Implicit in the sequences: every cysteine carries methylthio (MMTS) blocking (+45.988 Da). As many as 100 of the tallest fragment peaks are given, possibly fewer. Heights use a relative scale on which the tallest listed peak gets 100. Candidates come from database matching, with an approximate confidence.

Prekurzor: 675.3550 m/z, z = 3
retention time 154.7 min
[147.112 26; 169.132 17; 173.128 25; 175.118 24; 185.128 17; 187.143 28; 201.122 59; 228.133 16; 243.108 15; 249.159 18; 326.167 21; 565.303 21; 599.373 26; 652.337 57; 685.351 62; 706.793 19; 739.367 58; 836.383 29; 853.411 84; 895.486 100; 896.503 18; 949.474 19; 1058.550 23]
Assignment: YPVPDLPIYLNSSYLNR
Probability: 0.99
PTMs: none; Theoretical neutral mass: 2023.0415 Da; Share of listed intensity explained: 66%; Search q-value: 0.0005; Source protein: SNF1 protein kinase subunit beta-1 (SIP1, P32578); Position in protein: 726-742; Order taken from the database: Y1-L6, P7-I8, Y14-N16
Ion assignments:
175.12,y1
228.13,internal-LN
326.17,internal-PDL
565.30,y4
652.34,y5
685.35,b6
739.37,y6
836.38,y7-NH3
853.41,y7
895.49,b8
949.47,y8-NH3
1058.55,b9

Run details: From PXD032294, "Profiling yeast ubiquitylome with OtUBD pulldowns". Derived from Saccharomyces cerevisiae. Sample details: material: whole cell lysate, affinity pulldown eluate; medium: YPD; time: mid-exponential phase. The sample was digested using trypsin. These spectra were measured on Q Exactive.